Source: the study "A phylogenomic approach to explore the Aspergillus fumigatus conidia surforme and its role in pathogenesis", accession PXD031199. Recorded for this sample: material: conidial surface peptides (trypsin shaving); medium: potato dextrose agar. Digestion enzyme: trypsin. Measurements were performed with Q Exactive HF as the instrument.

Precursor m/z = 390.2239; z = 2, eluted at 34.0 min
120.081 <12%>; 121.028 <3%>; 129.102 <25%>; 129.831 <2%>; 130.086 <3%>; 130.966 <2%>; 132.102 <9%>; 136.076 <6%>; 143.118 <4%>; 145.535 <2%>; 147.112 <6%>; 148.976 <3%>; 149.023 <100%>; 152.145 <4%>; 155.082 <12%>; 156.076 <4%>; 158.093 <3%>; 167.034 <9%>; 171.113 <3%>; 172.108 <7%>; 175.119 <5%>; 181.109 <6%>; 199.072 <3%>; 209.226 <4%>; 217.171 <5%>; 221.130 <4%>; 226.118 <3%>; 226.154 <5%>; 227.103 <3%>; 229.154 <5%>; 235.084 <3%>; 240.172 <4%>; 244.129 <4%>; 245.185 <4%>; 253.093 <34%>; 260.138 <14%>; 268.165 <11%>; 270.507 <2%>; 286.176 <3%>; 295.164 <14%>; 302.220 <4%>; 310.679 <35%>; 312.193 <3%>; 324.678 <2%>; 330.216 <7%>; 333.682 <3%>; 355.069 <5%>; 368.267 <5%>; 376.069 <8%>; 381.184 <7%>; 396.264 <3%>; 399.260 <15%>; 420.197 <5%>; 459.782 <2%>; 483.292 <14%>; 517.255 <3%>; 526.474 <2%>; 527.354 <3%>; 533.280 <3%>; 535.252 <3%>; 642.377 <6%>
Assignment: HDKPGLL, high
Molecular formula: C35H58N10O10
Share of listed intensity explained: 18%
Observed mass: 778.433 Da
Specificity: one end was not made by the enzyme
Residues whose order the peaks leave open: P4-G5
Peaks accounted for: y1+ (132.102); y2+ (245.185); y4+ (399.260); y5+ (527.354); y6+ (642.377); b2+ (253.093); b3+ (381.184); b5+ (535.252); b6++ (324.678); b2-H2O+ (235.084); b5-H2O+ (517.255)